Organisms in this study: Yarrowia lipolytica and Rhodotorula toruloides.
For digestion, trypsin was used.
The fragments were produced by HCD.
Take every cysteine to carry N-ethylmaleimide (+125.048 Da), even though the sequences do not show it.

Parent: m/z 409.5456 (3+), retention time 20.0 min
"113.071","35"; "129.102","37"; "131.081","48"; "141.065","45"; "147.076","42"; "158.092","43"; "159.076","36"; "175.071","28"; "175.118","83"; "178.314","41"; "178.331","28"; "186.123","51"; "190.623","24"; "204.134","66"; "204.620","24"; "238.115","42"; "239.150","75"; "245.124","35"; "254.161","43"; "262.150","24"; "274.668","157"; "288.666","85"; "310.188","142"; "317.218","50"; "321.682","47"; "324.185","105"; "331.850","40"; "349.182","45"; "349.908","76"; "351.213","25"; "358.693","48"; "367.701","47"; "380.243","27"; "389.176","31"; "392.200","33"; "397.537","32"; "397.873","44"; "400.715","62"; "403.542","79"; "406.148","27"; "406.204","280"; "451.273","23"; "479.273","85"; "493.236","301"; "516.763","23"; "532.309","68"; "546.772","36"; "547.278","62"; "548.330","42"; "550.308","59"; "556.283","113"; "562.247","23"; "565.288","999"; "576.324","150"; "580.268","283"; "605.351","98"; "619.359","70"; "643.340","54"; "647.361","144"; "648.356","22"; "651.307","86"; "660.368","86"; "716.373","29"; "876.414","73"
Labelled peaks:
175.118 → y1 +R
262.150 → y2 +S
349.182 → y3 +S
406.204 → y4 +G
493.236 → y5 +S
580.268 → y6 +S
651.307 → y7 +A
876.414 → y10 +GPA
516.763 → y11++ +R
565.288 → y12++ +P
351.213 → b3 +PPR
204.620 → b4++ +G
576.324 → b6 +PA
288.666 → b6++
647.361 → b7 +A
324.185 → b7++
367.701 → b8++ +S
158.092 → y1-NH3
245.124 → y2-NH3
389.176 → y4-NH3
238.115 → y5-H2O++
556.283 → y12-H2O++
358.693 → b8-H2O++
548.330 → a6
403.542 → precursor-H2O+++
131.081 → internal AS-CO
141.065 → internal AS-H2O
147.076 → internal SS-CO
159.076 → internal AS
175.071 → internal SS
254.161 → internal PR
479.273 → internal PRGPA
550.308 → internal PRGPAA
Candidate peptides:
- PPRGPAASSGSSR [confident, 99%]
Mods: none
Theoretical neutral mass: 1225.6163 Da
Precursor mass error: -1.1 ppm
Intensity explained: 68%
Cleavages seen: 11 of 12
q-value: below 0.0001
Cleavage: one end was not made by the enzyme